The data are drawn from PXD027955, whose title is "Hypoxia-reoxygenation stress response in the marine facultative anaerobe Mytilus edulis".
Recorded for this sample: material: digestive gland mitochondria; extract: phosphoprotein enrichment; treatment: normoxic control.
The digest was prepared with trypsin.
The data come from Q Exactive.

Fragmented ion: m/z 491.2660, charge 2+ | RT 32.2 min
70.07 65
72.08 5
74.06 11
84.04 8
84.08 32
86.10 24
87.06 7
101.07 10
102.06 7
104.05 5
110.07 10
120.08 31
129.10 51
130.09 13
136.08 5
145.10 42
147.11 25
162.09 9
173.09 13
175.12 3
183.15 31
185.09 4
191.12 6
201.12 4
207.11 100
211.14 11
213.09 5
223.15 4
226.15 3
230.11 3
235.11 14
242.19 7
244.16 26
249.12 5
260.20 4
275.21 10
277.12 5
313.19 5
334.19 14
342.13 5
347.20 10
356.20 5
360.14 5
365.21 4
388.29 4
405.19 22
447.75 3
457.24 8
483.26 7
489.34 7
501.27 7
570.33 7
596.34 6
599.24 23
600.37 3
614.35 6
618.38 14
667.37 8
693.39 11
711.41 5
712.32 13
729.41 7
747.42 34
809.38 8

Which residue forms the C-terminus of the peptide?
It is lysine (K).

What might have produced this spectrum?
- SFEETLKK (confidence 99%)

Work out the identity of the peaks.
imm(T) = 74.06, imm(E-H2O) = 84.04, imm(K-NH3) = 84.08, imm(L/I) = 86.10, imm(E) = 102.06, imm(F) = 120.08, y1-H2O = 129.10, y1-NH3 = 130.09, y1 = 147.11, a2 = 207.11, b2 = 235.11, y2 = 275.21, internal EET = 360.14, y6-H2O^2 = 365.21, y3 = 388.29, y7^2 = 447.75, y4 = 489.34, y5-H2O = 600.37, y5 = 618.38, y6-H2O = 729.41, y6 = 747.42

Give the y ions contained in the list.
y1, y2, y3, y4, y5, y6 and y7.